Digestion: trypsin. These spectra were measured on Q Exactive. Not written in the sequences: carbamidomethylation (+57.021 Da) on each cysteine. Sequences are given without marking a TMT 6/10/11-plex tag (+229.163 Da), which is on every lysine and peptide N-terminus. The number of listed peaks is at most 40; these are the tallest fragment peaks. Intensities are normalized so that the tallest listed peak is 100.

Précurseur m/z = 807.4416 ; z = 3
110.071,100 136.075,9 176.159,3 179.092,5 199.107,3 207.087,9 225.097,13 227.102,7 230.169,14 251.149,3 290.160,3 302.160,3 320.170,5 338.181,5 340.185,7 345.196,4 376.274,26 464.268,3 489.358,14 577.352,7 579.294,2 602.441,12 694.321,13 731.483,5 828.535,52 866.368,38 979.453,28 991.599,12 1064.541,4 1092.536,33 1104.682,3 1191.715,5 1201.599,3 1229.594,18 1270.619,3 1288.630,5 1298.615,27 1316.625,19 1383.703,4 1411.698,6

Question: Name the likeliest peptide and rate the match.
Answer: DSFDGDLLHSLYPELLK - 0.99

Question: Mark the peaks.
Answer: y1 at 376.274 | y2 at 489.358 | y3 at 602.441 | y4 at 731.483 | y5 at 828.535 | y6 at 991.599 | y7 at 1104.682 | y8 at 1191.715 | b1 at 345.196 | b3 at 579.294 | b4 at 694.321 | b6 at 866.368 | b7 at 979.453 | b8 at 1092.536 | b9 at 1229.594 | b10 at 1316.625 | b10-H2O at 1298.615 | b11-H2O at 1411.698 | a8 at 1064.541 | a9 at 1201.599 | a10 at 1288.630 | internal PE-CO at 199.107 | internal HS-H2O at 207.087 | internal HS at 225.097 | internal PE at 227.102 | internal LH at 251.149 | internal LHS-H2O at 320.170 | internal LHS at 338.181 | internal PEL at 340.185 | H immonium at 110.071 | Y immonium at 136.075 | cleaved tag at 230.169